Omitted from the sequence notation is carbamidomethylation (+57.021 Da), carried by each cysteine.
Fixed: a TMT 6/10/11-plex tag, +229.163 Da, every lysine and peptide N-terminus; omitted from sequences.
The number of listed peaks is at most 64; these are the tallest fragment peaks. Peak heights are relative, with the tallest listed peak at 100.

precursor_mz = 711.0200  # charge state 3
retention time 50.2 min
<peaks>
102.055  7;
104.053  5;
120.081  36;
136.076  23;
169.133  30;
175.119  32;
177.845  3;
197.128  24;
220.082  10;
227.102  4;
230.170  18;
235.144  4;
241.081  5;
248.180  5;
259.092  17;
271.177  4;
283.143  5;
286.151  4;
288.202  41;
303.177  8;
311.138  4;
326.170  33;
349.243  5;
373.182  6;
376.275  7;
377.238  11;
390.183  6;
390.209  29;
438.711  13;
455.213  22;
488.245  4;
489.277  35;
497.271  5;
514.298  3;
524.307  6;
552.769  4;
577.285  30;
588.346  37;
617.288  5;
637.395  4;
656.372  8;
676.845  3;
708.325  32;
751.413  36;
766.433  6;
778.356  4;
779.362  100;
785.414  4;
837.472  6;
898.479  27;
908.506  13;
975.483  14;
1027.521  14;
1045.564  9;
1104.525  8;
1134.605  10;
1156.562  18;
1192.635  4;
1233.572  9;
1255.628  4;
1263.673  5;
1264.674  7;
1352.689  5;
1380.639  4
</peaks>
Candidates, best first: {"TMDMAPVEEFYVVSQR": "99%"}
Chemical formula: C91[13C]4H148N21[15N]O29S2
Monoisotopic mass: 2130.0329 Da
Bonds covered: 13 of 15
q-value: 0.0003
Organism: Oceanidesulfovibrio marinus
Cleavage: one end was not made by the enzyme
Stretches of unproven order: T1-D3
Assignments:
<peaks>
102.055  7 [imm E];
104.053  5 [imm M];
120.081  36 [imm F];
136.076  23 [imm Y];
169.133  30 [internal-PV-28];
175.119  32 [y1];
177.845  3 [none];
197.128  24 [internal-PV];
220.082  10 [none];
227.102  4 [none];
230.170  18 [intact tag];
235.144  4 [none];
241.081  5 [internal-EE-18];
248.180  5 [none];
259.092  17 [internal-EE];
271.177  4 [none];
283.143  5 [internal-FY-28];
286.151  4 [y2-17];
288.202  41 [none];
303.177  8 [y2];
311.138  4 [internal-FY];
326.170  33 [internal-PVE];
349.243  5 [none];
373.182  6 [y3-17];
376.275  7 [none];
377.238  11 [none];
390.183  6 [none];
390.209  29 [y3];
438.711  13 [none];
455.213  22 [internal-PVEE];
488.245  4 [none];
489.277  35 [y4];
497.271  5 [none];
514.298  3 [none];
524.307  6 [none];
552.769  4 [none];
577.285  30 [b3];
588.346  37 [y5];
617.288  5 [none];
637.395  4 [none];
656.372  8 [none];
676.845  3 [y11^2];
708.325  32 [b4];
751.413  36 [y6];
766.433  6 [none];
778.356  4 [none];
779.362  100 [b5];
785.414  4 [none];
837.472  6 [none];
898.479  27 [y7];
908.506  13 [none];
975.483  14 [b7];
1027.521  14 [y8];
1045.564  9 [none];
1104.525  8 [b8];
1134.605  10 [none];
1156.562  18 [y9];
1192.635  4 [none];
1233.572  9 [b9];
1255.628  4 [y10];
1263.673  5 [none];
1264.674  7 [none];
1352.689  5 [y11];
1380.639  4 [b10]
</peaks>

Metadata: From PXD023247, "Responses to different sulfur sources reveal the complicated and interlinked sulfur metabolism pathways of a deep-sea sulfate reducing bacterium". Origin (species): Oceanidesulfovibrio marinus. Conditions of this sample: run type: fraction series; strain: CS1; material: cells. The protease here was trypsin. Run on Q Exactive Plus, fragmented with HCD.